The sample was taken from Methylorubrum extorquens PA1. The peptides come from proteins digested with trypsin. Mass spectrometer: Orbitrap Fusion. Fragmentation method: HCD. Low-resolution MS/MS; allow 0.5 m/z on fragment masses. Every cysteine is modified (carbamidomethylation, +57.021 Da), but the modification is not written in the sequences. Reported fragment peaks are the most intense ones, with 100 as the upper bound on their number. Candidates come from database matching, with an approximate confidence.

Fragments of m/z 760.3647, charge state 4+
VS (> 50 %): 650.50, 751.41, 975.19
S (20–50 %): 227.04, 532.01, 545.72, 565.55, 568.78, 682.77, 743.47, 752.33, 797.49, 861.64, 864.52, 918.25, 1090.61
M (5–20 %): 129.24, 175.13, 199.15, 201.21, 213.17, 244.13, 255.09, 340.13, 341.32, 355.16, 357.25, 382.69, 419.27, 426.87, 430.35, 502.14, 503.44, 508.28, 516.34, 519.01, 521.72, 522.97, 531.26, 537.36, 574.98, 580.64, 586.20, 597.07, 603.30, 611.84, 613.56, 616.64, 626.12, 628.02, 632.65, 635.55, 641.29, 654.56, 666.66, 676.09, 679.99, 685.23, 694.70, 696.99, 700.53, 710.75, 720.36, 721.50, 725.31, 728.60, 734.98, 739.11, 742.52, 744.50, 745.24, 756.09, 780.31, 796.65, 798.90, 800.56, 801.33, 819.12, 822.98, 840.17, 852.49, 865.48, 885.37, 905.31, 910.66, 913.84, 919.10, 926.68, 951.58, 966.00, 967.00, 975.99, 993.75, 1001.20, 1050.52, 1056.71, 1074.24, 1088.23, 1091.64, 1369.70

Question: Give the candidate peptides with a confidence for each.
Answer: ARPGSTHGYDIVDHSQINPEIGGEEGFR
Estimated probability: 0.99

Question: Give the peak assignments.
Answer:
* 175.13 = y(1)
* 508.28 = y(4)
* 521.72 = b(10)^2
* 628.02 = b(12)^2
* 650.50 = b(18)^3
* 666.66 = y(18)^3
* 751.41 = y(7)
* 752.33 = y(7) iso1
* 756.09 = p-18^4
* 797.49 = b(15)^2
* 861.64 = b(16)^2
* 864.52 = y(8)
* 865.48 = y(8) iso1
* 918.25 = b(17)^2
* 975.19 = b(18)^2
* 1056.71 = y(19)^2
* 1088.23 = b(20)^2
* 1090.61 = y(10)
* 1091.64 = y(10) iso1
* 1369.70 = b(13)

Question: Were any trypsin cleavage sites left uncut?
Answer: No missed sites.

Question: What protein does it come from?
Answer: 4-alpha-glucanotransferase (KEC54_15260, A0AAX3W919), residues 757 to 784 (not unique: other genes encoding it, 1).

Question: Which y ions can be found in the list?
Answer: y1, y4, y7, y8, y10, y18 and y19.